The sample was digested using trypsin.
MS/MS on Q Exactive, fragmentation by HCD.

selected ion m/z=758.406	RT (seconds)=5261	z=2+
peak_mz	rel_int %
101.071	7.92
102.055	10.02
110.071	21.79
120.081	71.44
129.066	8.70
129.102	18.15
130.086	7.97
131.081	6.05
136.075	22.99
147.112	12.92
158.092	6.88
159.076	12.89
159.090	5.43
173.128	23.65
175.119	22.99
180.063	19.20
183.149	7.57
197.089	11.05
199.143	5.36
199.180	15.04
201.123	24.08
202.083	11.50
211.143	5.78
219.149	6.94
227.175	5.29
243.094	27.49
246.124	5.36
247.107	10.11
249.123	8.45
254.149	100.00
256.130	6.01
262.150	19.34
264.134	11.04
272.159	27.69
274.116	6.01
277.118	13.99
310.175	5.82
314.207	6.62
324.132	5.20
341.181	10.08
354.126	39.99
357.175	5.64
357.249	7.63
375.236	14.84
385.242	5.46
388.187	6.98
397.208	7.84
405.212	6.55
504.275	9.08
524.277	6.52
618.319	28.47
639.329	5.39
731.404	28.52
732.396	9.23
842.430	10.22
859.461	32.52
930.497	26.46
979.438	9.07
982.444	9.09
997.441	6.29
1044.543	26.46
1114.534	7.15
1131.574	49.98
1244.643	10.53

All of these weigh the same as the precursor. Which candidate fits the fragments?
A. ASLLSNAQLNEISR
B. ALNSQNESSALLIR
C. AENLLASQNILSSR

ASLLSNAQLNEISR, option A.

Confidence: 0.99
Fragment ions:
175.12 → y1 +R
262.15 → y2 +S
375.24 → y3 +I
504.28 → y4 +E
618.32 → y5 +N
731.40 → y6 +L
859.46 → y7 +Q
930.50 → y8 +A
1044.54 → y9 +N
1131.57 → y10 +S
1244.64 → y11 +L
159.08 → b2 +AS
272.16 → b3 +L
385.24 → b4 +L
158.09 → y1-NH3
842.43 → y7-NH3
1114.53 → y10-NH3
254.15 → b3-H2O
131.08 → a2
357.25 → a4
173.13 → int(SL-CO)
199.18 → int(LL-CO)
201.12 → int(SL)
202.08 → int(SN)
227.18 → int(LL)
314.21 → int(SLL)
357.18 → int(LNE)
101.07 → immonium Q
102.06 → immonium E